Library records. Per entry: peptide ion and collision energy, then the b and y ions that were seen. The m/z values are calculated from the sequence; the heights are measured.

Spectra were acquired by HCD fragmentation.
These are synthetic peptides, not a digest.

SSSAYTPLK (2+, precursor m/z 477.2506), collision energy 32
147.113(0.194) (y1+)|175.071(0.374) (b2+)|260.197(0.080) (y2+)|262.103(0.030) (b3+)|311.184(0.025) (y5++)
333.140(0.012) (b4+)|357.250(1.000) (y3+)|390.219(0.010) (y7++)|458.297(0.330) (y4+)|496.204(0.005) (b5+)
621.361(0.468) (y5+)|692.398(0.374) (y6+)|779.430(0.685) (y7+)|866.462(0.071) (y8+)

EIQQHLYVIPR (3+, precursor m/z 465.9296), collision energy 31
136.589(0.019) (y2++)|175.119(0.234) (y1+)|193.132(0.016) (y3++)|242.666(0.004) (y4++)|243.134(0.060) (b2+)
272.172(0.925) (y2+)|324.197(0.008) (y5++)|375.201(0.004) (b6++)|380.739(0.004) (y6++)|385.256(0.653) (y3+)
449.269(0.438) (y7++)|484.324(0.919) (y4+)|499.251(0.006) (b4+)|513.298(0.056) (y8++)|577.327(0.077) (y9++)
633.870(0.029) (y10++)|647.388(1.000) (y5+)|749.394(0.012) (b6+)|760.472(0.463) (y6+)|897.531(0.187) (y7+)
912.457(0.004) (b7+)|1025.589(0.011) (y8+)

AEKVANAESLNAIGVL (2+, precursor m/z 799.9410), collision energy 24
132.102(0.097) (y1+)|201.087(0.060) (b2+)|231.170(0.313) (y2+)|288.192(0.203) (y3+)|329.182(0.091) (b3+)
401.276(0.273) (y4+)|428.250(0.168) (b4+)|472.313(0.073) (y5+)|499.287(0.254) (b5+)|507.267(0.014) (b10++)
564.288(0.304) (b11++)|586.356(0.036) (y6+)|599.807(1.000) (b12++)|613.330(0.177) (b6+)|656.349(0.343) (b13++)
684.367(0.152) (b7+)|684.859(0.944) (b14++)|734.394(0.664) (b15++)|786.472(0.042) (y8+)|813.410(0.253) (b8+)
900.442(0.069) (b9+)|915.515(0.035) (y9+)|986.552(0.030) (y10+)|1013.526(0.155) (b10+)|1100.595(0.025) (y11+)
1127.569(0.129) (b11+)|1171.632(0.026) (y12+)|1198.606(0.479) (b12+)|1311.690(0.420) (b13+)|1368.712(0.324) (b14+)

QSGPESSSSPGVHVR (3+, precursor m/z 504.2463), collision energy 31
175.119(0.105) (y1+)|206.127(0.057) (y3++)|216.098(0.123) (b2+)|274.187(0.066) (y2+)|284.172(0.042) (y5++)
332.698(1.000) (y6++)|376.214(0.168) (y7++)|411.246(0.216) (y3+)|419.730(0.041) (y8++)|463.246(0.111) (y9++)
506.762(0.189) (y10++)|510.315(0.056) (y4+)|567.336(0.225) (y5+)|571.283(0.140) (y11++)|619.810(0.055) (y12++)
648.321(0.160) (y13++)|664.389(0.832) (y6+)|691.837(0.107) (y14++)|751.421(0.161) (y7+)|838.453(0.118) (y8+)
925.485(0.046) (y9+)|1012.517(0.047) (y10+)

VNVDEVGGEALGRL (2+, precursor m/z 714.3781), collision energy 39
132.102(0.005) (y1+)|214.119(1.000) (b2+)|288.203(0.032) (y2+)|313.187(0.074) (b3+)|345.224(0.139) (y3+)
428.214(0.082) (b4+)|458.309(0.060) (y4+)|529.346(0.176) (y5+)|557.257(0.029) (b5+)|656.325(0.006) (b6+)
658.388(0.029) (y6+)|715.410(0.094) (y7+)|772.431(0.545) (y8+)|871.500(0.241) (y9+)|1000.542(0.161) (y10+)
1083.532(0.005) (b11+)|1115.569(0.222) (y11+)|1214.638(0.099) (y12+)|1328.680(0.018) (y13+)

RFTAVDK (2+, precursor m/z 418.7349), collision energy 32
147.113(1.000) (y1+)|262.140(0.259) (y2+)|476.262(0.460) (b4+)|575.330(0.279) (b5+)|690.357(0.480) (b6+)

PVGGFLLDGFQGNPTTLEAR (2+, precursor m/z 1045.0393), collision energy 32
175.119(0.222) (y1+)|197.128(0.287) (b2+)|246.156(0.274) (y2+)|254.150(0.148) (b3+)|311.171(0.309) (b4+)
375.199(0.422) (y3+)|458.240(0.551) (b5+)|488.283(0.159) (y4+)|571.324(0.425) (b6+)|589.330(0.120) (y5+)
684.408(0.180) (b7+)|787.431(0.507) (y7+)|799.435(0.135) (b8+)|958.495(0.322) (y9+)|1086.554(0.206) (y10+)
1233.622(0.171) (y11+)|1290.644(0.738) (y12+)|1405.671(1.000) (y13+)|1518.755(0.502) (y14+)|1631.839(0.146) (y15+)

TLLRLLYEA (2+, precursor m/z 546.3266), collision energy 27
215.139(0.265) (b2+)|219.098(0.134) (y2+)|299.208(0.009) (b5++)|328.223(0.018) (b3+)|355.750(0.087) (b6++)
382.161(0.177) (y3+)|437.281(0.083) (b7++)|484.324(0.087) (b4+)|495.245(0.008) (y4+)|501.803(0.090) (b8++)
597.408(0.119) (b5+)|608.329(0.008) (y5+)|710.492(0.884) (b6+)|764.430(0.095) (y6+)|873.556(1.000) (b7+)
877.514(0.608) (y7+)|990.598(0.025) (y8+)|1002.598(0.273) (b8+)

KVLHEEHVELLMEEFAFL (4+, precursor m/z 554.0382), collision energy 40
132.102(0.505) (y1+)|228.171(0.020) (b2+)|279.170(0.278) (y2+)|341.255(0.044) (b3+)|437.233(0.116) (b7++)
486.767(0.138) (b8++)|551.288(0.727) (b9++)|607.356(0.040) (b5+)|607.830(1.000) (b10++)|664.372(0.692) (b11++)
729.892(0.203) (b12++)|736.399(0.040) (b6+)|794.414(0.177) (b13++)|858.935(0.092) (b14++)|873.458(0.070) (b7+)
972.526(0.058) (b8+)|1101.569(0.071) (b9+)|1214.653(0.046) (b10+)|1327.737(0.047) (b11+)

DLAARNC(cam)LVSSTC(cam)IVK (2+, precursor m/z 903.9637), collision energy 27
147.113(0.428) (y1+)|246.181(0.429) (y2+)|359.265(0.107) (y3+)|550.779(0.147) (b10++)|794.408(0.281) (y7+)
830.911(0.148) (b15++)|846.450(1.000) (y15++)|893.476(0.154) (y8+)|1013.520(0.587) (b9+)|1187.584(0.146) (b11+)
1288.631(0.195) (b12+)|1448.662(0.162) (b13+)|1561.746(0.411) (b14+)|1660.815(0.283) (b15+)

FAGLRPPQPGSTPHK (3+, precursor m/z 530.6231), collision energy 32
147.113(0.087) (y1+)|191.116(0.460) (y3++)|219.113(0.234) (b2+)|276.134(0.031) (b3+)|284.172(0.022) (y2+)
321.690(0.026) (b6++)|362.193(0.072) (y7++)|381.224(0.170) (y3+)|434.245(0.019) (b8++)|523.275(0.020) (y10++)
545.319(0.021) (b5+)|601.325(0.061) (y11++)|626.326(0.055) (y6+)|657.867(0.063) (y12++)|686.378(1.000) (y13++)
721.897(0.531) (y14++)|723.378(0.378) (y7+)|867.484(0.075) (b8+)|1045.542(0.076) (y10+)

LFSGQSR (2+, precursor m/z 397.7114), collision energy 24
175.119(0.009) (y1+)|261.160(0.115) (b2+)|262.151(0.008) (y2+)|267.635(0.003) (y5++)|341.169(0.025) (y6++)
348.192(0.010) (b3+)|390.210(0.011) (y3+)|405.213(0.001) (b4+)|447.231(0.083) (y4+)|534.263(1.000) (y5+)
681.331(0.220) (y6+)